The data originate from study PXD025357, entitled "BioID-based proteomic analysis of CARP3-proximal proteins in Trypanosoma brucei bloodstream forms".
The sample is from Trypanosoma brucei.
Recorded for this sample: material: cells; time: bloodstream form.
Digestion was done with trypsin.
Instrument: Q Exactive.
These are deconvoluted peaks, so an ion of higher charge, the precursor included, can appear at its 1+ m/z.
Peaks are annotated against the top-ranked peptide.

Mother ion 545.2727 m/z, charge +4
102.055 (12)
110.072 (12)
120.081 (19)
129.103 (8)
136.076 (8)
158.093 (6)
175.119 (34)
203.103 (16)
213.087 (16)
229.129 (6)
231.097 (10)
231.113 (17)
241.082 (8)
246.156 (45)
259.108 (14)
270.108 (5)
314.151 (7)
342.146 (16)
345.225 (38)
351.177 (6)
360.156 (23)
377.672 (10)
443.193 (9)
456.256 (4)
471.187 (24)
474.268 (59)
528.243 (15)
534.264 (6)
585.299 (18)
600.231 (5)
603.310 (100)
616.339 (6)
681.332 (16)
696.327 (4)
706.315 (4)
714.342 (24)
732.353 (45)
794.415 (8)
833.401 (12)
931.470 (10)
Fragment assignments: 175.119 is y1 +R, 534.264 is y5, 681.332 is y6 +F, 794.415 is y7 +L, 931.470 is y8 +H, 351.177 is b3 +NVH, 158.093 is y1-NH3, 102.055 is imm. E, 110.072 is imm. H, 120.081 is imm. F
Suggested sequence: NVHVTGAPGDEGIHLFGTSNR
Chance of being right: 90%
Mods: none
Formula: C93H144N30O31
Theoretical neutral mass: 2177.0614 Da
Intensity explained: 18%
Bonds covered: 6 of 20
Neutral mass: 2177.062 Da
Order not shown by the fragments: N1-H3, V4-I13, G17-N20